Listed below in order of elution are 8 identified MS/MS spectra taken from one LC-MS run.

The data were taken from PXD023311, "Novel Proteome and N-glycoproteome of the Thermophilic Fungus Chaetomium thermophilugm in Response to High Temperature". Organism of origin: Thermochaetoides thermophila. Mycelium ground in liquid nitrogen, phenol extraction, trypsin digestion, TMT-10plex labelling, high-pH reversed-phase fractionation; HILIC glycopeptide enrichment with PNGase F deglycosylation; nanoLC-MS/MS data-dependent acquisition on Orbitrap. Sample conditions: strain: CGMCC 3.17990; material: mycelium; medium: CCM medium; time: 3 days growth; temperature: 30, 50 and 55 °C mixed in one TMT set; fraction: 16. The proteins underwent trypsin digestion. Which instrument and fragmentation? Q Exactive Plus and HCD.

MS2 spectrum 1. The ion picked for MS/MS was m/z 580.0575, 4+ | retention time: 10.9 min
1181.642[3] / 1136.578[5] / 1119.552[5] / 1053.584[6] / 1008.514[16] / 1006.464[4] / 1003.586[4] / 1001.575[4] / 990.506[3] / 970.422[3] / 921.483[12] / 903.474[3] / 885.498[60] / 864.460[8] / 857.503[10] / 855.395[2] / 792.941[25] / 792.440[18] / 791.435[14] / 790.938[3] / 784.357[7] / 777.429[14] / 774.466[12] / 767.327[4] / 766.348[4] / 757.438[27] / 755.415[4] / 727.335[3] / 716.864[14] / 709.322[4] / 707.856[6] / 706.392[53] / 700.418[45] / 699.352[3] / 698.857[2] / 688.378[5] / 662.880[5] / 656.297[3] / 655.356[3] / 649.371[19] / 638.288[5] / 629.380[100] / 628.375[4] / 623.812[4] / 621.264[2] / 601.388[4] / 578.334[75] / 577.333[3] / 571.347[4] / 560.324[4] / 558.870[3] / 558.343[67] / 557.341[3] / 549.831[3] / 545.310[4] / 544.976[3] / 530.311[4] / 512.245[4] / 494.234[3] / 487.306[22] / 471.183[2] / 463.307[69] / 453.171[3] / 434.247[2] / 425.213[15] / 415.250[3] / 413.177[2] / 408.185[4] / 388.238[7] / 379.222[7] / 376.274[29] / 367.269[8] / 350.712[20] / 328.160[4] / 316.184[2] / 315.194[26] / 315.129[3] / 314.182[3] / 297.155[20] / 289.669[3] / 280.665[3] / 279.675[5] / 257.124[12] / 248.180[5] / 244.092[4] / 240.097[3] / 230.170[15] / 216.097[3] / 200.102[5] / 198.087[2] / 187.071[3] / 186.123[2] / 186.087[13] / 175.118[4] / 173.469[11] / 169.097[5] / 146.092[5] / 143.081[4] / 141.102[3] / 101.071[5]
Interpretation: [+229.1629]-SAVAAAGQPAQQSGSAGADSK[+229.1629]
Certainty: 99%
Backbone bonds with an ion: 18 of 20; Protein: Translation initiation factor eIF2B subunit delta (CTHT_0028980, G0S811); Taxon: Chaetomium thermophilum
Peak annotations: 101.071 immonium Q | 141.102 int PA-CO | 143.081 int AA | 169.097 int PA | 186.087 int GQ | 187.071 int AD | 198.087 int QS-H2O | 200.102 int AQ | 216.097 int QS | 230.170 cleaved tag | 244.092 int GAD | 257.124 int QQ | 280.665 y3-H2O++ | 289.669 y3++ | 297.155 int QPA | 315.129 int AGAD | 316.184 y4-H2O++ | 328.160 int AQQ | 376.274 y1 | 388.238 b2 | 425.213 int QPAQ | 463.307 y2 | 487.306 b3 | 512.245 int PAQQS | 558.343 b4 | 560.324 y3-H2O | 578.334 y3 | 601.388 a5 | 623.812 y11-H2O++ | 629.380 b5 | 649.371 y4 | 688.378 y5-H2O | 700.418 b6 | 706.392 y5 | 707.856 y13-H2O++ | 716.864 y13++ | 757.438 b7 | 777.429 y6 | 857.503 a8 | 864.460 y7 | 885.498 b8 | 903.474 y8-H2O | 921.483 y8 | 990.506 y9-H2O | 1008.514 y9 | 1053.584 b10 | 1119.552 y10-NH3 | 1136.578 y10 | 1181.642 b11

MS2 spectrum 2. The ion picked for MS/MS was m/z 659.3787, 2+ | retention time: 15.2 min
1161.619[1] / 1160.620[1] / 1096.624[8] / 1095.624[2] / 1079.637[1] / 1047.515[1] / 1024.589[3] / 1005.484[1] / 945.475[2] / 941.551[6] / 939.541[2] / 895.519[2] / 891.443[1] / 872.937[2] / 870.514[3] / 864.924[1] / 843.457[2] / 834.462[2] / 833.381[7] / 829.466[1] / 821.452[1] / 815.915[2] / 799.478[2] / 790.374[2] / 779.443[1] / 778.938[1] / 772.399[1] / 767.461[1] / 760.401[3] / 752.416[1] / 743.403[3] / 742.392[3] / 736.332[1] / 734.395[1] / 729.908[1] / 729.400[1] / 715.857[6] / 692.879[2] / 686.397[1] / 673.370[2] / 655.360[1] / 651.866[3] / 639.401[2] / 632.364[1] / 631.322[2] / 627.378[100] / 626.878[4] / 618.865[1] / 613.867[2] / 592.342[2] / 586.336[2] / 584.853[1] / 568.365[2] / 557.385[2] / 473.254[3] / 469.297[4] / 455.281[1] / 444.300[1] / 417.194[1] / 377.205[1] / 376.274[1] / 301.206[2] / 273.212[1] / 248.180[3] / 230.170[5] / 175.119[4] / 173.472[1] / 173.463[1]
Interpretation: [+229.1629]-M[+15.9949]AALAQQIAR
Certainty: 90%
Backbone bonds with an ion: 5 of 9; Protein: O-methyltransferase C-terminal domain-containing protein (CTHT_0014040, G0S1L6); Taxon: Chaetomium thermophilum
Peak annotations: 175.119 y1 | 230.170 cleaved tag | 377.205 b1 | 455.281 b3-CH4SO | 568.365 b4-CH4SO | 627.378 precursor-CH4SO++ | 632.364 b4 | 639.401 b5-CH4SO | 686.397 y6 | 767.461 b6-CH4SO | 799.478 y7 | 870.514 y8 | 895.519 b7-CH4SO | 941.551 y9 | 1079.637 b9-CH4SO

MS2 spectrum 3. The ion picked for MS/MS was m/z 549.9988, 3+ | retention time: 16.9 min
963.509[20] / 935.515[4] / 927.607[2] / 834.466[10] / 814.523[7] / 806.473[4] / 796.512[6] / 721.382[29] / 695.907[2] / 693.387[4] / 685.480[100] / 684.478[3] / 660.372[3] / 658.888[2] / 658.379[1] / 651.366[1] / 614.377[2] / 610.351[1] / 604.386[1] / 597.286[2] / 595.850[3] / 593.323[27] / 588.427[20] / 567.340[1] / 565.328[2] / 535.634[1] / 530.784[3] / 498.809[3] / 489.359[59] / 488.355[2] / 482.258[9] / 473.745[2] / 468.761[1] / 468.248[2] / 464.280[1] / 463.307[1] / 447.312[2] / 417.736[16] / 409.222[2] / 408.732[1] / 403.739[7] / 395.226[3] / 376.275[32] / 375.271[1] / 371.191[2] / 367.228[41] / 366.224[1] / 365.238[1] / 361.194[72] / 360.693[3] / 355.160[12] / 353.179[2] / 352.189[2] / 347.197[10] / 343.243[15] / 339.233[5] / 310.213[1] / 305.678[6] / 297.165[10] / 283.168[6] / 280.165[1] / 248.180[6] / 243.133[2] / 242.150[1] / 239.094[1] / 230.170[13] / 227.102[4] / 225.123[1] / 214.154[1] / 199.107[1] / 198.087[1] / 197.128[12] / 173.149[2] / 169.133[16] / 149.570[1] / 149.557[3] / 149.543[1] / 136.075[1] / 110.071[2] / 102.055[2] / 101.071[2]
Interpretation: [+229.1629]-HPEQLEPVLK[+229.1629]
Certainty: 99%
Backbone bonds with an ion: 9 of 9; Protein: 5-methyltetrahydropteroyltriglutamate--homocysteine S-methyltransferase (CTHT_0023250, G0S4R4); Taxon: Chaetomium thermophilum
Peak annotations: 101.071 immonium Q | 102.055 immonium E | 110.071 immonium H | 169.133 int PV-CO | 197.128 int PV | 199.107 int PE-CO | 214.154 int QL-CO | 225.123 int LE-H2O | 227.102 int PE | 230.170 cleaved tag | 242.150 int QL | 243.133 int LE | 297.165 b3++ | 310.213 int PVL | 339.233 a1 | 343.243 y4++ | 352.189 b4-H2O++ | 353.179 int EQL-H2O | 355.160 int PEQ | 361.194 b4++ | 367.228 b1 | 371.191 int EQL | 376.275 y1 | 408.732 b5-H2O++ | 409.222 b5-NH3++ | 417.736 b5++ | 464.280 b2 | 468.248 int PEQL | 473.745 b6-NH3++ | 482.258 b6++ | 489.359 y2 | 530.784 b7++ | 565.328 a3 | 588.427 y3 | 593.323 b3 | 597.286 int PEQLE | 685.480 y4 | 693.387 a4 | 721.382 b4 | 796.512 y5-H2O | 806.473 a5 | 814.523 y5 | 834.466 b5 | 927.607 y6 | 935.515 a6 | 963.509 b6

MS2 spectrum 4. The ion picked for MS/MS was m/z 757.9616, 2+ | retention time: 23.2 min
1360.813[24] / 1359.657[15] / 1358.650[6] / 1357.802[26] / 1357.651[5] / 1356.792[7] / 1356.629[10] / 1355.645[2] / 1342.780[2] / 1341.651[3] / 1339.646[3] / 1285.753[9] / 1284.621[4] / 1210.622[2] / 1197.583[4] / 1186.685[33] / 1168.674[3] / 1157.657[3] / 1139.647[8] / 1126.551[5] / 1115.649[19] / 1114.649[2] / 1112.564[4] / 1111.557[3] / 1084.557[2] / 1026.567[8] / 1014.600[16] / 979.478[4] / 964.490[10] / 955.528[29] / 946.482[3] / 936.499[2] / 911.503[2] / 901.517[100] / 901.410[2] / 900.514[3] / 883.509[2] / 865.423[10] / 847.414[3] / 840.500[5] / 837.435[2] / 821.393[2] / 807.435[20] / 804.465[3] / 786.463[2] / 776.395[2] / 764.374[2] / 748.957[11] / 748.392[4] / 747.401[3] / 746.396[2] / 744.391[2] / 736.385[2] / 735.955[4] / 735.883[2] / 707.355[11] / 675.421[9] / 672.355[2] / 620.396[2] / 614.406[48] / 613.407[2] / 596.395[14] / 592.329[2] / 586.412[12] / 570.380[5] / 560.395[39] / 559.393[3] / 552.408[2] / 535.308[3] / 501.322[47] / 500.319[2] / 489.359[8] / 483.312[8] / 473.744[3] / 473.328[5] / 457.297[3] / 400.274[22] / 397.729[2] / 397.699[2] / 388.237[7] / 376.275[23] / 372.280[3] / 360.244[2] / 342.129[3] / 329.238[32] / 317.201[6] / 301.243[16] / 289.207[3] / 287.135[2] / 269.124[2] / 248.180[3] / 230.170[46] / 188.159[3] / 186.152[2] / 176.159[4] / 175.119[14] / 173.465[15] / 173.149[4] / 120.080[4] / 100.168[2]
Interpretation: [+229.1629]-VATLPEDALK[+229.1629]
Certainty: 99%
Backbone bonds with an ion: 9 of 9; Protein: Saccharopine dehydrogenase [NAD(+), L-lysine-forming] (CTHT_0060440, G0SF14); Taxon: Chaetomium thermophilum
Peak annotations: 230.170 cleaved tag | 301.243 a1 | 329.238 b1 | 342.129 int PED | 372.280 a2 | 376.275 y1 | 400.274 b2 | 473.328 a3 | 483.312 b3-H2O | 489.359 y2 | 501.322 b3 | 560.395 y3 | 586.412 a4 | 596.395 b4-H2O | 614.406 b4 | 675.421 y4 | 748.957 precursor-H2O++ | 804.465 y5 | 840.500 b6 | 883.509 y6-H2O | 901.517 y6 | 955.528 b7 | 1014.600 y7 | 1026.567 b8 | 1115.649 y8 | 1139.647 b9 | 1168.674 y9-H2O | 1186.685 y9

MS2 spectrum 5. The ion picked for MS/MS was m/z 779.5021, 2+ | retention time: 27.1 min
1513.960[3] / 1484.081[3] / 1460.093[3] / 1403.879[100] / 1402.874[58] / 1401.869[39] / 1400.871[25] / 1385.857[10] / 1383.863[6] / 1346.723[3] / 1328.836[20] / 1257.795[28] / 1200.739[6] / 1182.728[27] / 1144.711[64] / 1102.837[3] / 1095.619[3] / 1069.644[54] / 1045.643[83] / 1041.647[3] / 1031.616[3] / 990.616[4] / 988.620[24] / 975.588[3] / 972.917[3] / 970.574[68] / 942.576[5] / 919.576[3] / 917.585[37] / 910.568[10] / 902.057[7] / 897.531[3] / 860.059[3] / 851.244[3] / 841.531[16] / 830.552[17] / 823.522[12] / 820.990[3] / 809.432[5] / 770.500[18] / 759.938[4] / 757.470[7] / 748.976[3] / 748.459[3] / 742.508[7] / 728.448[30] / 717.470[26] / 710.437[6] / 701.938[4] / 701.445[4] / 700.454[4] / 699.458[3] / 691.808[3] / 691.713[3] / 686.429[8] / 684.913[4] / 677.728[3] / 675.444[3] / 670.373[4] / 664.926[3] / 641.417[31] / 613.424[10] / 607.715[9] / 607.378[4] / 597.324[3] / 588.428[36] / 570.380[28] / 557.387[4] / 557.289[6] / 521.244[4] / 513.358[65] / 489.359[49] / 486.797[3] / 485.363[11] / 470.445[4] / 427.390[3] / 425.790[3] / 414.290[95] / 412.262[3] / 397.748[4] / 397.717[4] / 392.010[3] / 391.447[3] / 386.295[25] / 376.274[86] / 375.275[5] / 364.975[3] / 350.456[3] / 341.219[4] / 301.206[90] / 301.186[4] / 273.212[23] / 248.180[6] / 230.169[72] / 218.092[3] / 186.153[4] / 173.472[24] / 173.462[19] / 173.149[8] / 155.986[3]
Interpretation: [+229.1629]-AIVGASLEVIK[+229.1629]
Certainty: 99%
Backbone bonds with an ion: 10 of 10; Protein: 60S ribosomal protein L24-like protein (CTHT_0014380, G0S1P9); Taxon: Chaetomium thermophilum
Peak annotations: 230.169 cleaved tag | 273.212 a1 | 301.206 b1 | 341.219 int IVGA | 376.274 y1 | 386.295 a2 | 414.290 b2 | 485.363 a3 | 489.359 y2 | 513.358 b3 | 570.380 b4 | 588.428 y3 | 613.424 a5 | 641.417 b5 | 699.458 y4-H2O | 700.454 a6 | 710.437 b6-H2O | 717.470 y4 | 728.448 b6 | 770.500 precursor-H2O++ | 823.522 b7-H2O | 830.552 y5 | 841.531 b7 | 917.585 y6 | 942.576 a8 | 970.574 b8 | 988.620 y7 | 1041.647 a9 | 1045.643 y8 | 1069.644 b9 | 1144.711 y9 | 1182.728 b10 | 1257.795 y10

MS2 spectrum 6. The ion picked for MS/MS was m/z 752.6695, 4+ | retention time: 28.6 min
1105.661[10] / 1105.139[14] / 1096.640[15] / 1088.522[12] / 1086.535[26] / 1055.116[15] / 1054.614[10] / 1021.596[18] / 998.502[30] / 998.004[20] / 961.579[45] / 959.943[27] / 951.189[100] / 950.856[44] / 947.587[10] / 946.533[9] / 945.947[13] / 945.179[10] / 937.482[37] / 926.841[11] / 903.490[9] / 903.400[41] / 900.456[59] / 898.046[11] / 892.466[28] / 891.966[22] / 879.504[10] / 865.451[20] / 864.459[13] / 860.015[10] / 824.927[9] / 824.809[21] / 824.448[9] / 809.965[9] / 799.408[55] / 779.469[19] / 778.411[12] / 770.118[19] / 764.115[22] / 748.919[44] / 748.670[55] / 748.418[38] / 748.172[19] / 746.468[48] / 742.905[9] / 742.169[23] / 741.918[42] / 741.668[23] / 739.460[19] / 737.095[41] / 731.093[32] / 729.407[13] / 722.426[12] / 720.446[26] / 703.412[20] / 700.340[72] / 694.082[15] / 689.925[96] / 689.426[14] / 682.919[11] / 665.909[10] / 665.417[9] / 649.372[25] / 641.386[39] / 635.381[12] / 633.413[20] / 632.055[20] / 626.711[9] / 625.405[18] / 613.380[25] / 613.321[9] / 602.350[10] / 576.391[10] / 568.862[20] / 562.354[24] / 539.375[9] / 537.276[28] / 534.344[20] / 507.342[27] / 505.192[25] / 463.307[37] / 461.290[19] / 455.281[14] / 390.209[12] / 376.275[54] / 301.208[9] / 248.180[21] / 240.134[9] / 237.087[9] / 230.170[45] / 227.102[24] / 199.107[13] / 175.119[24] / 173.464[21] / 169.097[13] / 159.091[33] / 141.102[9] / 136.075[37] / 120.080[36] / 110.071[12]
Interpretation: [+229.1629]-ALLK[+229.1629]EPDRLPTTQWTVYFSQR
Certainty: 99%
Backbone bonds with an ion: 11 of 20; Protein: HMG box domain-containing protein (CTHT_0009550, G0S0C7); Taxon: Chaetomium thermophilum
Peak annotations: 120.080 immonium F | 136.075 immonium Y | 159.091 immonium W | 175.119 y1 | 230.170 cleaved tag | 301.208 b1 | 390.209 y3 | 461.290 b8+++ | 507.342 b5++ | 537.276 y4 | 613.380 b7++ | 641.386 b13+++ | 682.919 b8-NH3++ | 700.340 y5 | 703.412 b14+++ | 737.095 b15+++ | 739.460 b9-NH3++ | 748.172 precursor-H2O++++ | 748.418 precursor-NH3++++ | 748.670 precursor-NH3++++ isotope | 748.919 precursor-NH3++++ 2nd isotope | 770.118 b16+++ | 799.408 y6 | 891.966 y14++ | 892.466 y14++ isotope | 900.456 y7 | 961.579 b13++ | 998.004 y16++ | 998.502 y16++ isotope | 1054.614 b14++ | 1055.116 b14++ isotope | 1086.535 y8 | 1105.139 b15++
Probable co-eluting peptide: [+229.1629]-K[+229.1629]GPAPLNLEIPEYDFSEDGTK[+229.1629] (4+, m/z 752.66): 376.275 y1 | 534.344 y3 | 649.372 y4 | 778.411 y5 | 865.451 y6

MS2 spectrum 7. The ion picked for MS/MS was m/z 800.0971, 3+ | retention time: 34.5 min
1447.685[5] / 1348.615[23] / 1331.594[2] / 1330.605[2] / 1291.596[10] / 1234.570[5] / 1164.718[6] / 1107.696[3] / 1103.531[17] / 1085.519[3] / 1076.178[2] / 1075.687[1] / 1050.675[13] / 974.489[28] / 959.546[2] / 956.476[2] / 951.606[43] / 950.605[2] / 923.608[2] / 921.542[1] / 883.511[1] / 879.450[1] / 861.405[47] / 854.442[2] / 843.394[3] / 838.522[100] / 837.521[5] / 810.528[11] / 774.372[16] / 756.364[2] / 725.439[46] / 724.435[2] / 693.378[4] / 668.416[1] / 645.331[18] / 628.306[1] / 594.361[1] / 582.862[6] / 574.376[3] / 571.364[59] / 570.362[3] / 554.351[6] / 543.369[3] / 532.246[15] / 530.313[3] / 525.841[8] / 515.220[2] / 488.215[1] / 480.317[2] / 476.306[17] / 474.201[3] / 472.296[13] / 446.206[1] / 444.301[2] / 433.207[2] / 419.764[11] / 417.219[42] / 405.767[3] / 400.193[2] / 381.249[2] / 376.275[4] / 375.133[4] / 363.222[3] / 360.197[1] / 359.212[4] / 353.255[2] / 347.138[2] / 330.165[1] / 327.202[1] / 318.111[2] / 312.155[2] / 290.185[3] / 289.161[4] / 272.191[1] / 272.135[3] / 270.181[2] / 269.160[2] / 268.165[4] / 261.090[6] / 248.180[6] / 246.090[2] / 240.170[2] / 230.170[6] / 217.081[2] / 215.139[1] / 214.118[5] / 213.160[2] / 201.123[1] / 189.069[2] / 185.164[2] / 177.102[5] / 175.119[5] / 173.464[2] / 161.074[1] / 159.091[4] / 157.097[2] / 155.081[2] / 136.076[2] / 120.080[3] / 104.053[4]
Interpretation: [+229.1629]-EIVPGLIVGGMELSEIDGANR
Certainty: 99%
Backbone bonds with an ion: 20 of 20; Protein: Thiamine thiazole synthase (CTHT_0017160, G0S2G6); Taxon: Chaetomium thermophilum
Peak annotations: 104.053 immonium M | 155.081 int PG | 157.097 int VG | 161.074 int GM-CO | 175.119 y1 | 185.164 int IV-CO | 189.069 int GM | 201.123 int LS | 213.160 int IV | 214.118 int VGG | 217.081 int SE | 230.170 cleaved tag | 246.090 int GGM | 261.090 int ME | 268.165 int PGL | 270.181 int IVG | 272.135 y2-NH3 | 289.161 y2 | 312.155 int ELS-H2O | 318.111 int GME | 327.202 int IVGG | 330.165 int ELS | 359.212 b1 | 360.197 y3 | 375.133 int GGME | 381.249 int PGLI | 400.193 y4-NH3 | 417.219 y4 | 444.301 a2 | 472.296 b2 | 480.317 int PGLIV | 515.220 y5-NH3 | 532.246 y5 | 543.369 a3 | 571.364 b3 | 628.306 y6-NH3 | 645.331 y6 | 668.416 b4 | 725.439 b5 | 756.364 y7-H2O | 774.372 y7 | 810.528 a6 | 838.522 b6 | 843.394 y8-H2O | 861.405 y8 | 923.608 a7 | 951.606 b7 | 956.476 y9-H2O | 974.489 y9 | 1050.675 b8 | 1085.519 y10-H2O | 1103.531 y10 | 1107.696 b9 | 1164.718 b10 | 1234.570 y11 | 1291.596 y12 | 1330.605 y13-H2O | 1331.594 y13-NH3 | 1348.615 y13 | 1447.685 y14

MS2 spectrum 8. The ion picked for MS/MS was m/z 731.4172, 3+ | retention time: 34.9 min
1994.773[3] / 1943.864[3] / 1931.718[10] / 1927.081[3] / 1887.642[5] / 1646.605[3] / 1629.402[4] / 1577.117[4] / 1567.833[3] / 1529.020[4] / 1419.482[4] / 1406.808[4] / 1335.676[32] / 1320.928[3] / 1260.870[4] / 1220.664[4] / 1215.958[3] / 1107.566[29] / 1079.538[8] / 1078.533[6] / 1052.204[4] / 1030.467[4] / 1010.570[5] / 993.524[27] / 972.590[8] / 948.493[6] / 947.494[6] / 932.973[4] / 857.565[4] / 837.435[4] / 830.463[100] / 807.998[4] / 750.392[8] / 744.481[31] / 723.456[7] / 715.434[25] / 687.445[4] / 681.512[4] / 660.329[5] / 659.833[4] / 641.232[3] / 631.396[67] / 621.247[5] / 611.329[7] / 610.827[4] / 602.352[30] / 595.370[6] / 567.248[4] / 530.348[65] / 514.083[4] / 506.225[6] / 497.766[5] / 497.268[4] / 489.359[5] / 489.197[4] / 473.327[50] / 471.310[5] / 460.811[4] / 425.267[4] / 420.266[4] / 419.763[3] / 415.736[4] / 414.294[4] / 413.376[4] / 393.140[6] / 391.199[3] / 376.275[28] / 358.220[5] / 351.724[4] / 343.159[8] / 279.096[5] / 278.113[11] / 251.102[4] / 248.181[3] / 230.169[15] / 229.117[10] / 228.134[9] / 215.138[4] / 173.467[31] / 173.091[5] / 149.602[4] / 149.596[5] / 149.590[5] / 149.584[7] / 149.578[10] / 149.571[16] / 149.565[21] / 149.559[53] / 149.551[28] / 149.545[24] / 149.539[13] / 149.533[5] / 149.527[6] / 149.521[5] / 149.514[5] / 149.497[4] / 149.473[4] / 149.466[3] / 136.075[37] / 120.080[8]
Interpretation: [+229.1629]-LAGMLDYNLDILTGPK[+229.1629]
Certainty: 99%
Backbone bonds with an ion: 14 of 15; Protein: Putative ubiquitin fusion degradation protein (CTHT_0001560, G0RZ35); Taxon: Chaetomium thermophilum
Peak annotations: 136.075 immonium Y | 215.138 int LT | 228.134 int NL | 229.117 int LD | 230.169 cleaved tag | 251.102 int DY-CO | 278.113 int YN | 279.096 int DY | 343.159 int NLD | 376.275 y1 | 391.199 int YNL | 393.140 int DYN | 414.294 b2 | 471.310 b3 | 473.327 y2 | 506.225 int LDYN | 530.348 y3 | 602.352 b4 | 631.396 y4 | 687.445 a5 | 715.434 b5 | 744.481 y5 | 830.463 b6 | 857.565 y6 | 972.590 y7 | 993.524 b7 | 1107.566 b8 | 1335.676 b10